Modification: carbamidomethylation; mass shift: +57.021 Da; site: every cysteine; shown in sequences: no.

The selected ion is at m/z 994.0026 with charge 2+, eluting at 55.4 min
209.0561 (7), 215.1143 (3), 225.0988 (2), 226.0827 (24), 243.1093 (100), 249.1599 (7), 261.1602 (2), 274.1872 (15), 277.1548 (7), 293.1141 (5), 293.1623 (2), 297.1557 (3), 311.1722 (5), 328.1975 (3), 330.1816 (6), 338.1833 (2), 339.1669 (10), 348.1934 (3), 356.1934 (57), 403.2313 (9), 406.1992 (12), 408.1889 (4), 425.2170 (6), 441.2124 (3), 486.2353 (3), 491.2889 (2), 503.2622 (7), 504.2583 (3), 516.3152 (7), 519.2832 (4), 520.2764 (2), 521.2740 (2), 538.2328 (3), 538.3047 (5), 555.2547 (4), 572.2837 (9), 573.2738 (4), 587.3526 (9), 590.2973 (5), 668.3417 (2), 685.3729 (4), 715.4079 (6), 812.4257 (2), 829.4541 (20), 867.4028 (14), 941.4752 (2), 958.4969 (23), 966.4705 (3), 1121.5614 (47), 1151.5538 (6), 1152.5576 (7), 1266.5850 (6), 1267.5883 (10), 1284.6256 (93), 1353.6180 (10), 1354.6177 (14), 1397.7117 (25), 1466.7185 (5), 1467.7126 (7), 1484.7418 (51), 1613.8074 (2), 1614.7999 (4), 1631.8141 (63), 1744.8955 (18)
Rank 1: NQIFSIYYENQALEVR (prob. 99%)
PTMs: none; Chemical formula: C90H135N23O28; Mass error: +3.0 ppm; Share of listed intensity explained: 84%; Backbone bonds with an ion: 13 of 15; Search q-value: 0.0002; Order taken from the database: N1-Q2, V15-R16
Peak assignments:
- y2, 274.1872
- y3, 403.2313
- y4, 516.3152
- y5, 587.3526
- y6, 715.4079
- y7, 829.4541
- y8, 958.4969
- y9, 1121.5614
- y10, 1284.6256
- y11, 1397.7117
- y12, 1484.7418
- y13, 1631.8141
- y14, 1744.8955
- b2, 243.1093
- b3, 356.1934
- b4, 503.2622
- b5, 590.2973
- y7-17, 812.4257
- y8-17, 941.4752
- y10-17, 1267.5883
- y12-18, 1466.7185
- y12-17, 1467.7126
- y13-18, 1613.8074
- b2-18, 225.0988
- b2-17, 226.0827
- b3-18, 338.1833
- b3-17, 339.1669
- b4-17, 486.2353
- b5-18, 572.2837
- b5-17, 573.2738
- b6-18, 685.3729
- a2, 215.1143
- a3, 328.1975
- int. IY-28, 249.1599
- int. IF, 261.1602
- int. IY, 277.1548
- int. YE, 293.1141
- int. IFS-18, 330.1816
- int. IFS, 348.1934
- y13-18 M+1, 1614.7999

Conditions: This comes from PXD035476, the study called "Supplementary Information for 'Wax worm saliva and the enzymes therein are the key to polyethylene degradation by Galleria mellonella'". The biological source of the sample is Galleria mellonella. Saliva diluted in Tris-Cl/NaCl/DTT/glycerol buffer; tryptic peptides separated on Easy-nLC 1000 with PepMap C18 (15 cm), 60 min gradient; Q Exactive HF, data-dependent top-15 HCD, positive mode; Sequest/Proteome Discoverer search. Sample conditions: material: saliva; time: larva; medium: beeswax. The proteins had been digested by trypsin. What were the spectra measured on? Q Exactive HF.